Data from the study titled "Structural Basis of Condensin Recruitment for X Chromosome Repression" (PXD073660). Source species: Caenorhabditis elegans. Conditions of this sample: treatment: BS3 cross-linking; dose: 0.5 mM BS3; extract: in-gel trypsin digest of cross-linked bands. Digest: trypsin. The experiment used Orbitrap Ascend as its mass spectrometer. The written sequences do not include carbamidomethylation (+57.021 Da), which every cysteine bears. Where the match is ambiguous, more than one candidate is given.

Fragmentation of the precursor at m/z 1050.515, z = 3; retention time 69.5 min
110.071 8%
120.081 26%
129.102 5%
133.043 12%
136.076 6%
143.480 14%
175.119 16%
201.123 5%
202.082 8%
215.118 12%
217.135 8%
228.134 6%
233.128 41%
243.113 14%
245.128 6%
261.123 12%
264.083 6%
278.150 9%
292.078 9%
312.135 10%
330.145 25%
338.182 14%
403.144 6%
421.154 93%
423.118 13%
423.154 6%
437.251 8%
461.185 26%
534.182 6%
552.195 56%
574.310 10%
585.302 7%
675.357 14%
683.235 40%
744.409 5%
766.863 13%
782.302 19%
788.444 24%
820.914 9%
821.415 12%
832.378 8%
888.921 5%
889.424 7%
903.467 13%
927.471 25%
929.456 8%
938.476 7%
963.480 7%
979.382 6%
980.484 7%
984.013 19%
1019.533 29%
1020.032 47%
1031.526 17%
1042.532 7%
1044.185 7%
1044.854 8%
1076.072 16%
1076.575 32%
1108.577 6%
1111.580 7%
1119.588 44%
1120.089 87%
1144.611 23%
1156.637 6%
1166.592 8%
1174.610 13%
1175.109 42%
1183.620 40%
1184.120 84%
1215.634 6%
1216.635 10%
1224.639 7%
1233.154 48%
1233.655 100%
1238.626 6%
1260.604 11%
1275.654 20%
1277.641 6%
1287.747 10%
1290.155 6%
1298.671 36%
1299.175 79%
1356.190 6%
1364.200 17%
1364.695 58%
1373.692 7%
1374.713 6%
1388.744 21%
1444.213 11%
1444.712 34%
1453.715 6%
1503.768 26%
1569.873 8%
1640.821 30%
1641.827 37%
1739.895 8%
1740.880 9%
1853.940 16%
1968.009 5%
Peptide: (me2)-AFCM(ox)MVQSLAINVHDLMLQDITHVYR (0.60); or (me2)-AFCMM(ox)VQSLAINVHDLMLQDITHVYR (0.25)
Too few site-determining ions to place the modification firmly.
Protein match: Condensin complex subunit 1 (dpy-28, Q9U2M1)
Protein's organism: Caenorhabditis elegans
Neutral mass: 3148.523 Da
Annotated peaks (best match): y21^2 13C at 1233.655, y19^2 13C at 1120.089, y20^2 13C at 1184.120, y22^2 13C at 1299.175, y21^2 at 1233.154, y17^2 13C at 1020.032, y19^2 at 1119.588, y20-17^2 at 1175.109, y20^2 at 1183.620, y13 13C at 1641.827, y22^2 at 1298.671, y18^2 13C at 1076.575, y13 at 1640.821, y17^2 at 1019.533, y12 at 1503.768, F immonium at 120.081, y15^2 at 927.471, y6 at 788.444, y9 at 1144.611, y11 at 1388.744, y10 at 1275.654, y16^2 at 984.013, y8 at 1031.526, y18^2 at 1076.072, y1 at 175.119, y15 at 1853.940, y5 at 675.357, y2 at 338.182, y7 at 903.467, y20-18^2 at 1174.610, C(cam) immonium at 133.043, y13^2 13C at 821.415, y4 at 574.310, y13^2 at 820.914, H immonium at 110.071, y14 at 1739.895, y3 at 437.251, y21-17^2 at 1224.639, Y immonium at 136.076, y22-17^2 at 1290.155